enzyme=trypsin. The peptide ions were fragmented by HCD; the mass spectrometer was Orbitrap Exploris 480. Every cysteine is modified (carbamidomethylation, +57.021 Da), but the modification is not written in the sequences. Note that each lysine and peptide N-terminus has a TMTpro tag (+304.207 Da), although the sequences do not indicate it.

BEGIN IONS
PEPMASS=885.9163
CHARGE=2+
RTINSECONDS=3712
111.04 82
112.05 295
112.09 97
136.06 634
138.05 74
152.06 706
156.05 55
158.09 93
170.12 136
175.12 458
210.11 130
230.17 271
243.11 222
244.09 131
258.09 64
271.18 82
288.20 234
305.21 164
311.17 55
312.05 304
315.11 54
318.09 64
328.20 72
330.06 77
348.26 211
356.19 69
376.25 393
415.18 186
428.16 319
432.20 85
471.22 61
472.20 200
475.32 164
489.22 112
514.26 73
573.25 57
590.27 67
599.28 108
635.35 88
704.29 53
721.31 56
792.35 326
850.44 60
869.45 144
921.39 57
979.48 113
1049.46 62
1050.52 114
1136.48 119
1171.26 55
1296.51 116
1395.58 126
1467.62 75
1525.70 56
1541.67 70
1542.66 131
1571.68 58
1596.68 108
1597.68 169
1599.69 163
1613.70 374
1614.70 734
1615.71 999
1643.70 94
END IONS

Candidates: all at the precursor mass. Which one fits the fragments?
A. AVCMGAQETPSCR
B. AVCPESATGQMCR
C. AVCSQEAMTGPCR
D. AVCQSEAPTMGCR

Option C: AVCSQEAMTGPCR.

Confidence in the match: firm, 99%
Ion assignments:
- 175.12: y1+
- 432.20: y3+
- 489.22: y4+
- 590.27: y5+
- 721.31: y6+
- 792.35: y7+
- 921.39: y8+
- 1049.46: y9+
- 1136.48: y10+
- 1296.51: y11+
- 1395.58: y12+
- 376.25: b1+
- 475.32: b2+
- 635.35: b3+
- 850.44: b5+
- 979.48: b6+
- 1050.52: b7+
- 158.09: y1-NH3+
- 415.18: y3-NH3+
- 472.20: y4-NH3+
- 573.25: y5-NH3+
- 704.29: y6-NH3+
- 348.26: a1+
- 315.11: internal GPC
- 112.09: imm(R-NH3)
- 305.21: tag ion